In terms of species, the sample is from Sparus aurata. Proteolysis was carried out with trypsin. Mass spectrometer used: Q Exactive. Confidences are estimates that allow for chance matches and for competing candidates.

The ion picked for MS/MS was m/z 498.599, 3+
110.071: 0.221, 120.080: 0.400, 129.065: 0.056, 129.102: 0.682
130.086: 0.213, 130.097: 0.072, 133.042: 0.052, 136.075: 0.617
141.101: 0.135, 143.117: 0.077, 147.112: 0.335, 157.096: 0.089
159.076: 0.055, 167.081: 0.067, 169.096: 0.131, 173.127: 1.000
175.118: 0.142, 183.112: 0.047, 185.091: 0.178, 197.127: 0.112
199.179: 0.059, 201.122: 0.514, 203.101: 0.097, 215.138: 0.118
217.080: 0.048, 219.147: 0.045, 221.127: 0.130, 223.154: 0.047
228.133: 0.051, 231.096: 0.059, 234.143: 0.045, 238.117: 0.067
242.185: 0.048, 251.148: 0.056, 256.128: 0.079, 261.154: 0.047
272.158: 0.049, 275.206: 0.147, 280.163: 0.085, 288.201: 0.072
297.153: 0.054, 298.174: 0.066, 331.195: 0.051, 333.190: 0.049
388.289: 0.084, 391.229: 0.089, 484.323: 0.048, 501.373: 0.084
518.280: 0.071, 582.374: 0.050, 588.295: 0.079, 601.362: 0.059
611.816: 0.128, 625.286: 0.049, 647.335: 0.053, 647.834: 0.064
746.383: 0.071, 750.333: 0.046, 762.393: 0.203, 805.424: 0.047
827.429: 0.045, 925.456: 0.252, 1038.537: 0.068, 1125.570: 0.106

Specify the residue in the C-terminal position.
Lysine [K].

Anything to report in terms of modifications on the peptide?
Negative.

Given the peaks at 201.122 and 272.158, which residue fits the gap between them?
The gap equals 71.036 and corresponds to alanine (A), which has a residue mass of 71.037.

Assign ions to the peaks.
y(1)-H2O	129.10
y(1)-NH3	130.09
imm(Y)	136.08
internal-AP-CO	141.10
y(1)	147.11
internal-PS-CO	157.10
internal-PS-H2O	167.08
internal-AP	169.10
a(2)	173.13
b(2)-H2O	183.11
internal-PS	185.09
b(2)	201.12
internal-APS-H2O	238.12
internal-LK	242.19
internal-APS	256.13
b(3)	272.16
y(2)	275.21
internal-PSI-H2O	280.16
internal-PSI	298.17
y(3)	388.29
y(11)^2	611.82
y(12)^2	647.34
y(12)^2 isotope	647.83
y(7)	762.39
y(8)	925.46
y(9)	1038.54
y(10)	1125.57

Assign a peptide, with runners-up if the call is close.
SLAPSIYGSDDLKK
Estimated confidence: 99%

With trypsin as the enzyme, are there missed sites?
Yes, 1; the enzyme did not cut after K13.

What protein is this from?
DNA replication licensing factor MCM5 (MCM5, A0A671YLI5), residues 341 to 354.

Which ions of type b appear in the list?
b2 and b3.